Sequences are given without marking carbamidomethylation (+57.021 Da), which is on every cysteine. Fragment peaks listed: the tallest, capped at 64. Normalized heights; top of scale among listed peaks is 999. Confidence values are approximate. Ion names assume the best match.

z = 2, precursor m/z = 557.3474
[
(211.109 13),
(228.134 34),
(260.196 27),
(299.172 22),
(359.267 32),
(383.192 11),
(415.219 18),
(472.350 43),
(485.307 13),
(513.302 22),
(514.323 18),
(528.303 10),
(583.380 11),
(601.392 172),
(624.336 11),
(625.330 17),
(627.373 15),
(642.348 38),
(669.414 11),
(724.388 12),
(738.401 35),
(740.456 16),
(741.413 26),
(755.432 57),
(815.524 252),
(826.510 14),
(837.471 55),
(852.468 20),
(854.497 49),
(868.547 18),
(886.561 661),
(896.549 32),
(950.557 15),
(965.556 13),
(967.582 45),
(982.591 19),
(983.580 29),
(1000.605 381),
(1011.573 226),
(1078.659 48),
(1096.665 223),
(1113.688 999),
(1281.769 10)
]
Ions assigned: [(260.196, "y2+ +LK"), (359.267, "y3+ +V"), (472.350, "y4+ +I"), (601.392, "y5+ +E"), (815.524, "y6+ +K[+86.0368]"), (886.561, "y7+ +A"), (1000.605, "y8+ +N"), (228.134, "b2+ +LN"), (299.172, "b3+ +A"), (513.302, "b4+ +K[+86.0368]"), (642.348, "b5+ +E"), (755.432, "b6+ +I"), (854.497, "b7+ +V"), (967.582, "b8+ +L"), (583.380, "y5-H2O+"), (868.547, "y7-H2O+"), (982.591, "y8-H2O+"), (983.580, "y8-NH3+"), (211.109, "b2-NH3+"), (624.336, "b5-H2O+"), (738.401, "b6-NH3+"), (837.471, "b7-NH3+"), (950.557, "b8-NH3+"), (485.307, "a4+"), (1113.688, "precursor+"), (415.219, "AK[+86.0368]E internal"), (528.303, "AK[+86.0368]EI internal")]
Ranked matches:
#1 LNAK[+86.0368]EIVLK: strong
Molecular formula: C51H92N12O15 | Theoretical neutral mass: 1112.6805 Da | Precursor mass error: -0.2 ppm | Share of listed intensity explained: 81% | Bonds covered: 8 of 8 | Precursor neutral mass: 1112.680 Da | Order taken from the database: none

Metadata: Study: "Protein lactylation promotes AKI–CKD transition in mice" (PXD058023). Sample from Mus musculus. Sample conditions: material: kidney. Digested with trypsin. Tandem mass spectra were obtained on timsTOF Pro. Peaks come from MaxQuant's processed lists, in which most multiply charged fragments are given as 1+.